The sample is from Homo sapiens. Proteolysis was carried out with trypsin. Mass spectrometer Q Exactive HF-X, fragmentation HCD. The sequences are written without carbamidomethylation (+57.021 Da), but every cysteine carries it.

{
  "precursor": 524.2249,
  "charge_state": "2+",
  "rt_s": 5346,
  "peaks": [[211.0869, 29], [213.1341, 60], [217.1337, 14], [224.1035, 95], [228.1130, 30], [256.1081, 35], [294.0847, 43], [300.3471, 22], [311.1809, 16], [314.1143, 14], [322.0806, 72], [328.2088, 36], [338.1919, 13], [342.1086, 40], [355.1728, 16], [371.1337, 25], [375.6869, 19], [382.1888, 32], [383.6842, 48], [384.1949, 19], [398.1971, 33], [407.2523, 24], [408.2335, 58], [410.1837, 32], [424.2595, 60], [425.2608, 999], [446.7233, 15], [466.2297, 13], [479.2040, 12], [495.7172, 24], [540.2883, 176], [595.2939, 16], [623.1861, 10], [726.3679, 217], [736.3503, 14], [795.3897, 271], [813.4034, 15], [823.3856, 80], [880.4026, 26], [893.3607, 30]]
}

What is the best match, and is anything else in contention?
GPS[Phospho]WDPFR[Label:13C(6)], 99%

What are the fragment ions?
224.1035,b3-H3PO4
294.0847,a3
311.1809,y2-NH3
322.0806,b3
328.2088,y2
355.1728,y5-NH3++
398.1971,y6-H3PO4++
407.2523,y3-H2O
408.2335,y3-NH3
410.1837,b4-H3PO4
425.2608,y3
446.7233,y7-H3PO4++
495.7172,y7++
540.2883,y4
623.1861,b5
726.3679,y5
795.3897,y6-H3PO4
893.3607,y6

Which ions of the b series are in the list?
b3 and b5.

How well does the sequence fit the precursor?
The calculated m/z equals 524.2232; accordingly, the error equals +3.3 ppm.

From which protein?
Heat shock protein beta-1 (HSPB1, P04792), residues 13 to 20.